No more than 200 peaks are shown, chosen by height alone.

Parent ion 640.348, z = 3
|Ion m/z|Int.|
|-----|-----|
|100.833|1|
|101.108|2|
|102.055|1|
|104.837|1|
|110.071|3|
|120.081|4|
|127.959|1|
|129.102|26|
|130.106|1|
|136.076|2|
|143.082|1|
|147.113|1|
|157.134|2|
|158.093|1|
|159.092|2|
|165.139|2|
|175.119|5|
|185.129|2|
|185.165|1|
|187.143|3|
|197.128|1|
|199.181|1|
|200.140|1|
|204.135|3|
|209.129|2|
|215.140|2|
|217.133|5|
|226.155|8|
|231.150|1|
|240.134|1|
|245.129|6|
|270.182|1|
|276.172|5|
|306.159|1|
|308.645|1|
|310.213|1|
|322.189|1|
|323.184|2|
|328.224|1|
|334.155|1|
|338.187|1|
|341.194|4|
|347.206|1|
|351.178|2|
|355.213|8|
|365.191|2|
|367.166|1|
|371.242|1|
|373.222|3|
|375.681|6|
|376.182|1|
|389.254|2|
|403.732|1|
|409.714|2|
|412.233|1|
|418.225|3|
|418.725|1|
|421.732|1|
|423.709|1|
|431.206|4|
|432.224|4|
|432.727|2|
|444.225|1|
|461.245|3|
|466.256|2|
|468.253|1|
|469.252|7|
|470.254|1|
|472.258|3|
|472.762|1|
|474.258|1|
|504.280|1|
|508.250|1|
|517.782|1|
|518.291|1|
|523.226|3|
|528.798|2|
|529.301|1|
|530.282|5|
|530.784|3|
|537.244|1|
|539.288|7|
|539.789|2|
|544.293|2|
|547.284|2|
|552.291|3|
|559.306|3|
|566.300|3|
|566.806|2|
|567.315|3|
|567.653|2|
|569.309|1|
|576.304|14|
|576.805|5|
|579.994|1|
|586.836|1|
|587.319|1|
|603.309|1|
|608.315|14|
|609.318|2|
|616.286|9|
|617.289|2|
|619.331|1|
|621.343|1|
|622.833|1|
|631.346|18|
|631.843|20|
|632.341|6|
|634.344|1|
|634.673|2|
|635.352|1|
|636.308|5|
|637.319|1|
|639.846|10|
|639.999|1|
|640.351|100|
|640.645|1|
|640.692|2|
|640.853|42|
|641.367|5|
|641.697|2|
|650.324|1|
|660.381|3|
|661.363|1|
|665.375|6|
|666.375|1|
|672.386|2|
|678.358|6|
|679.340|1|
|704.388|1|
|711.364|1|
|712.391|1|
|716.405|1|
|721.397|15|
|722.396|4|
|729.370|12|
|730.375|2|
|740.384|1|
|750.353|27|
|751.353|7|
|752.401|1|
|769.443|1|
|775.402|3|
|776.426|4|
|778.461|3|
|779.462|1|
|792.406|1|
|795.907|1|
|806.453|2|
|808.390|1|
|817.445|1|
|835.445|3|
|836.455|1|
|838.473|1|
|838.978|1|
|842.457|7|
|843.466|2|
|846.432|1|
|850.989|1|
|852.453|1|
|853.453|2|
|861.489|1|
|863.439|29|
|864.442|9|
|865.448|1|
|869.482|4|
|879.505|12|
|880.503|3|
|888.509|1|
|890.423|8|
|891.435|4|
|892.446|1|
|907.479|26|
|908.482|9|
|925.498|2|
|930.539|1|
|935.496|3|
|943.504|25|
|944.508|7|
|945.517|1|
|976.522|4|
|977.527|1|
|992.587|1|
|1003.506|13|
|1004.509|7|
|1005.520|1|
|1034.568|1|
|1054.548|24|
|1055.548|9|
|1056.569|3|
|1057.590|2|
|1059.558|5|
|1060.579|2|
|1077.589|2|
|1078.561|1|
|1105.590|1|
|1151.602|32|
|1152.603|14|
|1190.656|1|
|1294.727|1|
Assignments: 147.113 y1 +K, 204.135 y2 +G, 341.194 y3 +H, 412.233 y4 +A, 469.252 y5 +G, 616.286 y6 +M(+15.99), 308.645 y6^2, 729.370 y7 +L, 365.191 y7^2, 842.457 y8 +L, 421.732 y8^2, 943.504 y9 +T, 472.258 y9^2, 528.798 y10^2 +I, 853.453 y16^2, 569.309 y16^3, 143.082 b2 +AA, 351.178 b4 +AH, 523.226 b6 +GD, 636.308 b7 +I, 750.353 b8 +N, 375.681 b8^2, 863.439 b9 +L, 432.224 b9^2, 976.522 b10 +I, 539.288 b11^2 +T, 1190.656 b12 +L, 129.102 y1-18, 323.184 y3-18, 552.291 y6-64, 665.375 y7-64, 778.461 y8-64, 879.505 y9-64, 925.498 y9-18, 992.587 y10-64, 367.166 b8-17^2, 423.709 b9-17^2, 1059.558 b11-18, 530.282 b11-18^2, 587.319 b12-17^2, 608.315 a7, 835.445 a9, 634.344 prec-18^3, 634.673 prec-17^3, 310.213 int LIT-18, 328.224 int LIT, 101.108 imm. K, 110.071 imm. H, 130.106 y1-18 isotope, 376.182 b8^2 isotope, 432.727 b9^2 isotope, 470.254 y5 isotope, 472.762 y9^2 isotope, 529.301 y10^2 isotope, 530.784 b11-18^2 isotope, 539.789 b11^2 isotope, 609.318 a7 isotope, 617.289 y6 isotope, 666.375 y7-64 isotope, 730.375 y7 isotope, 751.353 b8 isotope, 779.462 y8-64 isotope, 836.455 a9 isotope, 843.466 y8 isotope, 864.442 b9 isotope, 865.448 b9 2nd isotope, 880.503 y9-64 isotope, 944.508 y9 isotope, 945.517 y9 2nd isotope, 977.527 b10 isotope
Rank 1: AAAHGDINLITLLM(+15.99)GAHGK (confidence 99%)
PTMs: oxidation on M14; Chemical formula: C83H139N25O25S; Cleavages seen: 16 of 18; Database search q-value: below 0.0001; From protein: 2OG-Fe(II) oxygenase (Celly_2923, F0RC76); Position in protein: 191-209; Taxon: Cellulophaga lytica; Precursor neutral mass: 1918.022 Da; Order not fixed by the main ion series: G5-D6

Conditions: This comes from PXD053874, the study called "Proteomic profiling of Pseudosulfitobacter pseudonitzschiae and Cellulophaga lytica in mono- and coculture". The study covers Cellulophaga lytica and Pseudosulfitobacter pseudonitzschiae. Experimental condition: material: cells from agar colonies; medium: RMAR agar (1.2% agar). Protease used: trypsin. Fragmentation by HCD; spectra measured on Orbitrap Exploris 480.